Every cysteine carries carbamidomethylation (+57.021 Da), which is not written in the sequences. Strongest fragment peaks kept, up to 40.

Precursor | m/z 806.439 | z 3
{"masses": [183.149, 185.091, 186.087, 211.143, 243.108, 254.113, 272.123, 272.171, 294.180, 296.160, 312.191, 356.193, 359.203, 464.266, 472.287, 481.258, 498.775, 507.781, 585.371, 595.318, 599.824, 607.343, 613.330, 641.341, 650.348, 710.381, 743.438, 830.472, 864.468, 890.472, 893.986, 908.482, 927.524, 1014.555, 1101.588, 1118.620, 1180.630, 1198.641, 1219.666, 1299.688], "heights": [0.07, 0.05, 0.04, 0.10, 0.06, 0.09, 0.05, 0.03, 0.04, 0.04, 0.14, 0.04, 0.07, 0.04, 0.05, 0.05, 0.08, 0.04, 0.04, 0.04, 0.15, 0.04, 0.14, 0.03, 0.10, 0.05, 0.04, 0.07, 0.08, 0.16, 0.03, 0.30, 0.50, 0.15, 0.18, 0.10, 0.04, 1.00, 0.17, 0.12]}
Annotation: 272.171: y2, 359.203: y3, 472.287: y4, 585.371: y5, 743.438: y7, 830.472: y8, 927.524: y9, 464.266: y9^2, 1014.555: y10, 507.781: y10^2, 1101.588: y11, 1198.641: y12, 599.824: y12^2, 1299.688: y13, 650.348: y13^2, 186.087: b2, 243.108: b3, 356.193: b4, 613.330: b6, 710.381: b7, 908.482: b9, 1118.620: b11, 1219.666: b12, 498.775: y10-H2O^2, 1180.630: y12-H2O, 641.341: y13-H2O^2, 893.986: y18-H2O^2, 595.318: b6-H2O, 890.472: b9-H2O, 183.149: PL-CO internal, 185.091: PS internal, 211.143: PL internal, 254.113: PSS-H2O internal, 272.123: PSS internal, 294.180: TPL-H2O internal, 296.160: PPT internal, 312.191: TPL internal, 607.343: PPTPLT internal
Putative peptide: ANGLKEPPTPLTPSSPSSALLSPR
P(correct): 99%
Modified residues: none | Theoretical neutral mass: 2416.2962 Da | Intensity explained: 97% | Cleavages seen: 17 of 23 | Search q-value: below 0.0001 | Species: Chaetomium thermophilum | Precursor neutral mass: 2416.295 Da | Order not shown by the fragments: A1-N2, K5-E6, P8-T9, P10-L11, S18-A19, P23-R24

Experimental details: Organism(s): Thermochaetoides thermophila. The sample: material: purified mitochondrial complex I. Enzyme used for proteolysis: trypsin. The peptide ions were fragmented by HCD; the mass spectrometer was Orbitrap Fusion Lumos.